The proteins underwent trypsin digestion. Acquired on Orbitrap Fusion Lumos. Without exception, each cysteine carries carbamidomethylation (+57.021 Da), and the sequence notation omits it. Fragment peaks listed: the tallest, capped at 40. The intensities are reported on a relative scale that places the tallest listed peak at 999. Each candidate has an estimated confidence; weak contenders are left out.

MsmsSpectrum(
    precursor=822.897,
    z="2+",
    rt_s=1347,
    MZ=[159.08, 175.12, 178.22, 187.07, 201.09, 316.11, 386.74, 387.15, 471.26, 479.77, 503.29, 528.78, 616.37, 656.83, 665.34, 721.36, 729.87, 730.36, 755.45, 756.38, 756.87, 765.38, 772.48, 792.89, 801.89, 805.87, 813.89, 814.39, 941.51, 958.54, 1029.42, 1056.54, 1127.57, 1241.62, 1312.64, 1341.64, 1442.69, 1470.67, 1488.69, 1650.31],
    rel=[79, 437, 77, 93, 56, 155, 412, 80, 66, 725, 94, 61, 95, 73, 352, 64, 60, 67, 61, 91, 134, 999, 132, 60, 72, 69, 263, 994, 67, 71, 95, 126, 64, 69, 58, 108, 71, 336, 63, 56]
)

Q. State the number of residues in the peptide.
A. The peptide has 15 residues.

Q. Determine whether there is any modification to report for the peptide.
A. Negative.

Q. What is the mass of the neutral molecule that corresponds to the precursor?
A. 1643.779 Da, i.e. (m/z − 1.00728) × 2.

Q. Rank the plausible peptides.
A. DAEANADADRIAKER
Probability: 99%

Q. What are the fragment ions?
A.
a2: 159.08
y1: 175.12
b2: 187.07
internal AE: 201.09
b3: 316.11
b4: 387.15
y8-NH3 2+: 471.26
y8 2+: 479.77
y4: 503.29
y9-NH3 2+: 528.78
y5: 616.37
y12-NH3 2+: 656.83
y12 2+: 665.34
y13-NH3 2+: 721.36
y13 2+: 729.87
y6-NH3: 755.45
y14-H2O 2+: 756.38
y14-NH3 2+: 756.87
y14 2+: 765.38
y6: 772.48
prec-H2O 2+: 813.89
prec-NH3 2+: 814.39
y8-NH3: 941.51
y8: 958.54
b10: 1029.42
y9-NH3: 1056.54
y10-NH3: 1127.57
y11-NH3: 1241.62
y12-NH3: 1312.64
b13: 1341.64
b14: 1470.67